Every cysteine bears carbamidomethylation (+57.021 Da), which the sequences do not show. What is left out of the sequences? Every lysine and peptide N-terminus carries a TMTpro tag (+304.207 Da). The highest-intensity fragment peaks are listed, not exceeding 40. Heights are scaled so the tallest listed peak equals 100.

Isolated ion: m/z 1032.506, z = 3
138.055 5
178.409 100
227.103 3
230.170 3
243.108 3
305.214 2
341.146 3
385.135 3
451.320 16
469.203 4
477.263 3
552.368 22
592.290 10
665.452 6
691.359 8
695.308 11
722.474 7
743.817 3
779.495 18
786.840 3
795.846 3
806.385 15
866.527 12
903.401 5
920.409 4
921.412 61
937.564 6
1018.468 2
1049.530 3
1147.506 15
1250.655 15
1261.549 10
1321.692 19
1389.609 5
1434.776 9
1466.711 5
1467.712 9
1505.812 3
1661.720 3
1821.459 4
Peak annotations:
y1 +K 451.320
y2 +T 552.368
y3 +L 665.452
y4 +G 722.474
y5 +G 779.495
y6 +S 866.527
y7 +A 937.564
y10 +DT(-h2o)D 1250.655
y11 +A 1321.692
y12 +L 1434.776
y13 +A 1505.812
b2 +GD 477.263
b3 +D 592.290
b4 +V 691.359
b5 +D 806.385
b6 +D 921.412
b7 +P 1018.468
b8 +E 1147.506
b9 +N 1261.549
b10 +Q 1389.609
b13 +NSA 1661.720
b6-H2O 903.401
int(PE) 227.103
int(NQ) 243.108
int(PEN) 341.146
int(ADT(-h2o)D) 385.135
int(PENQ) 469.203
tag ion 305.214
Top hit: GDDVDDPENQNSALADT(-h2o)DASGGLTK [30%]; alternatively GDDVDDPENQNSALAD(-h2o)TDASGGLTK [30%]; alternatively GDDVDDPENQNSALADTD(-h2o)ASGGLTK [30%]
The doubt is over which residue is modified.
Protein's organism: Homo sapiens | Precursor neutral mass: 3094.496 Da

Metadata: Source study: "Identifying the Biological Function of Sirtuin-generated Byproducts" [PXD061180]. Sample organism: Homo sapiens. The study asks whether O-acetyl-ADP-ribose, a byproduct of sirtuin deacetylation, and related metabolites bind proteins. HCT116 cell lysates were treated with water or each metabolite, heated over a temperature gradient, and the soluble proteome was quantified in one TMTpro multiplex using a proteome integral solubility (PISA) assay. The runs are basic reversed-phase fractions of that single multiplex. The sample: strain: HCT116; material: cell lysate; extract: soluble fraction after 48-58 °C heat gradient; multiplexed treatments: water control, O-acetyl-ADP-ribose, ADP-ribose, nicotinamide, NAD, AMP (1 mM each). Digested with trypsin. Measured on Orbitrap Fusion Lumos (HCD).